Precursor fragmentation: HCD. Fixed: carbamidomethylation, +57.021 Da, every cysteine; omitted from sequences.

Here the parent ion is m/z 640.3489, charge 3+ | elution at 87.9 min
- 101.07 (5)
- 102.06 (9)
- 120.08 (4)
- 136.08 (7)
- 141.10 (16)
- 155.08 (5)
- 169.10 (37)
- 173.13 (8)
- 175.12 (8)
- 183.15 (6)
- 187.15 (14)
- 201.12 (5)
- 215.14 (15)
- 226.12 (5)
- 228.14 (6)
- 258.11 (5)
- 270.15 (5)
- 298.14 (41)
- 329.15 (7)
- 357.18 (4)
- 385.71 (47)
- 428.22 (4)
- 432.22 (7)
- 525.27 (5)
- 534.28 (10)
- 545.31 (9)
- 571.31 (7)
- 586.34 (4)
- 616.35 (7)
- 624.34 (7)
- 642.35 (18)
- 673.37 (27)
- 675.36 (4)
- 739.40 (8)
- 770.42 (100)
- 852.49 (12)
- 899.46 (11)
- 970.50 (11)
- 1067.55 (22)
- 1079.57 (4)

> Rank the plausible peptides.
#1 TLVQEAPIPAEPGALQER: 99%

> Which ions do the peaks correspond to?
imm Q 101.07
imm E 102.06
AP-CO internal 141.10
PG internal 155.08
AP internal 169.10
y1 175.12
a2 187.15
b2 215.14
PGA internal 226.12
VQ internal 228.14
QE internal 258.11
EAP internal 298.14
QEA internal 329.15
VQE internal 357.18
y7^2 385.71
VQEA internal 428.22
y3 432.22
y10-H2O^2 525.27
y10^2 534.28
y4 545.31
b5 571.31
y5 616.35
b6-H2O 624.34
b6 642.35
y6 673.37
b7 739.40
y7 770.42
b8 852.49
y8 899.46
y9 970.50
y10 1067.55

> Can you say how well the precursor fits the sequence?
We calculate m/z 640.3459, so the error is +4.6 ppm.

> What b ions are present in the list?
b2, b5, b6, b7 and b8.

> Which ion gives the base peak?
The peak at m/z 770.42 is assigned to y7, which represents the last 7 residues (PGALQER), charge 1+.